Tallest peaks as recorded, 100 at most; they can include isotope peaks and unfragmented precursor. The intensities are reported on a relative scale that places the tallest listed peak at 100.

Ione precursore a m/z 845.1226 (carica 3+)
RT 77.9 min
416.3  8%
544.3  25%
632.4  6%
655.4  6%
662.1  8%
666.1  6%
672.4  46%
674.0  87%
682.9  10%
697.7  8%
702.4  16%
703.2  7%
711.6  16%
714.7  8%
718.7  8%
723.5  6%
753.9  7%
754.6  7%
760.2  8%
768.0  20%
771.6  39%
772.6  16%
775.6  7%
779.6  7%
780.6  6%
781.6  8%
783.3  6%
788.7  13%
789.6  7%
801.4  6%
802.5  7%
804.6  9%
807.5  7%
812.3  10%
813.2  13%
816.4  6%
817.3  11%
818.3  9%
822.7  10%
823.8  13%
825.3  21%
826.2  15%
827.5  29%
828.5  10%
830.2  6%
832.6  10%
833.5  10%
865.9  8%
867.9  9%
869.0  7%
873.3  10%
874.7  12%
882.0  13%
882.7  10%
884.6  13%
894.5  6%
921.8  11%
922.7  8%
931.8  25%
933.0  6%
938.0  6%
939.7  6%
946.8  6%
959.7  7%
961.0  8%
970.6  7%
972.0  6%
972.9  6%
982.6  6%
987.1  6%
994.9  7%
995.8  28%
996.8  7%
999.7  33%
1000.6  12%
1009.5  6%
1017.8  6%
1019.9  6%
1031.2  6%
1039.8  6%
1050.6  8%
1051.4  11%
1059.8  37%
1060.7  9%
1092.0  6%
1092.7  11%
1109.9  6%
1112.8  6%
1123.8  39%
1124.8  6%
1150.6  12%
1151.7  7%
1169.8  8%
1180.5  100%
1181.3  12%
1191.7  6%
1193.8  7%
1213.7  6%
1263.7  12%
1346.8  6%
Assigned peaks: 416.3 = y3 | 544.3 = y4 | 672.4 = y5 | 771.6 = y6 | 884.6 = y7 | 999.7 = y8 | 1112.8 = y9 | 1169.8 = y10 | 822.7 = y14++ | 1039.8 = y18++ | 812.3 = y21+++ | 1150.6 = b10 | 1263.7 = b11 | 632.4 = b11++ | 682.9 = b12++ | 711.6 = b13++ | 768.0 = b14++ | 882.0 = b16++ | 931.8 = b17++ | 995.8 = b18++ | 1059.8 = b19++ | 1123.8 = b20++ | 1180.5 = b21++ | 655.4 = y5-NH3 | 674.0 = b12-H2O++ | 1050.6 = b19-H2O++ | 772.6 = y6 M+1 | 1000.6 = y8 M+1
Rank 1: VQVEHPVTEMITGIDIVQQQIR (near certain, 99%)
Formula: C110H185N31O35S; Precursor error: +3.5 ppm; Cleavages seen: 15 of 21; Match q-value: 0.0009; Precursor neutral mass: 2532.346 Da; Residues whose order the peaks leave open: Q2-E4, H5-T8, E9-M10

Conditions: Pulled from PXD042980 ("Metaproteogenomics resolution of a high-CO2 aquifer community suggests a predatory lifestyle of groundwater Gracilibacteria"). The sample: organism: groundwater microbial community; material: filtered groundwater biomass; setting: high-CO2 cold-water geyser groundwater; extract: SDS protein extract, in-gel tryptic digest. Protease for the digest: trypsin. Instrument: LTQ Orbitrap Elite, CID. Fragments were measured at unit resolution, so match them within 0.5 m/z.